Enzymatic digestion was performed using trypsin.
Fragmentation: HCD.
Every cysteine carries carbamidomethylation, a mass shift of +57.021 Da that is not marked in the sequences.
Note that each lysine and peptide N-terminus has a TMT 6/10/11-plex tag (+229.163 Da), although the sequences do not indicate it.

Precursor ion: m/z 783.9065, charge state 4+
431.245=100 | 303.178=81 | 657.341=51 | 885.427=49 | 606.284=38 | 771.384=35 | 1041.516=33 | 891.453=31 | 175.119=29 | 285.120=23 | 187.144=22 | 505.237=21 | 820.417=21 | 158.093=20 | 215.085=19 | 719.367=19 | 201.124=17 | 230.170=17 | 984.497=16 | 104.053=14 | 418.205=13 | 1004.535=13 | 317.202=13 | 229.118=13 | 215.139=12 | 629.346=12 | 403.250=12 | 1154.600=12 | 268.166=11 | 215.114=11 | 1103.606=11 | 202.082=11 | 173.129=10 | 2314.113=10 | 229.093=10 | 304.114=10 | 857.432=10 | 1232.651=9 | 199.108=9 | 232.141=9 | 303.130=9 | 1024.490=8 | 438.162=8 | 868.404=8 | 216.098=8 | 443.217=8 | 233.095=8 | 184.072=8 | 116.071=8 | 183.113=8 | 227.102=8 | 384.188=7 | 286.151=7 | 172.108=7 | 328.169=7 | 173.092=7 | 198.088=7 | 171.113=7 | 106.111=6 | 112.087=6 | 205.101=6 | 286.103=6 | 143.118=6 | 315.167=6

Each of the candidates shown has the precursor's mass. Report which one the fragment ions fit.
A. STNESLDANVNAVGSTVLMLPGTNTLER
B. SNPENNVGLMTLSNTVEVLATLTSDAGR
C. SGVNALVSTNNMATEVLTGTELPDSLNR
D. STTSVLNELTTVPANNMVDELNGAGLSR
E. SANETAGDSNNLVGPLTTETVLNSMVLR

B (SNPENNVGLMTLSNTVEVLATLTSDAGR). Matched b and y ions stand at 2 for A, 20 for B, 2 for C, 2 for D and 3 for E.

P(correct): 0.99
Fragment matches: 431.25 is b2 | 303.18 is y3 | 657.34 is b4 | 885.43 is b6 | 606.28 is y6 | 771.38 is b5 | 1041.52 is b8 | 891.45 is y9 | 175.12 is y1 | 285.12 is int SNT-H2O | 187.14 is int TL-CO | 505.24 is y5 | 820.42 is y8 | 158.09 is y1-NH3 | 215.09 is int MT-H2O | 719.37 is y7 | 201.12 is int LS | 230.17 is tag ion | 984.50 is b7 | 104.05 is imm(M) | 418.21 is y4 | 1004.54 is y10 | 317.20 is b1 | 229.12 is int VE | 215.14 is int TL | 629.35 is a4 | 403.25 is a2 | 1154.60 is b9 | 215.11 is y2-NH3 | 1103.61 is y11 | 202.08 is int SN | 173.13 is int LS-CO | 229.09 is int NN | 304.11 is int TSD | 857.43 is a6 | 1232.65 is y12 | 199.11 is int PE-CO | 232.14 is y2 | 303.13 is int SNT | 1024.49 is b8-NH3 | 868.40 is b6-NH3 | 216.10 is int NT | 233.10 is int MT | 184.07 is int SN-H2O | 183.11 is int LS-H2O | 227.10 is int PE | 286.15 is y3-NH3 | 173.09 is int AT | 198.09 is int NT-H2O | 171.11 is int GL | 112.09 is imm(R-NH3) | 205.10 is int MT-CO | 286.10 is int TSD-H2O | 143.12 is int GL-CO | 315.17 is int LSN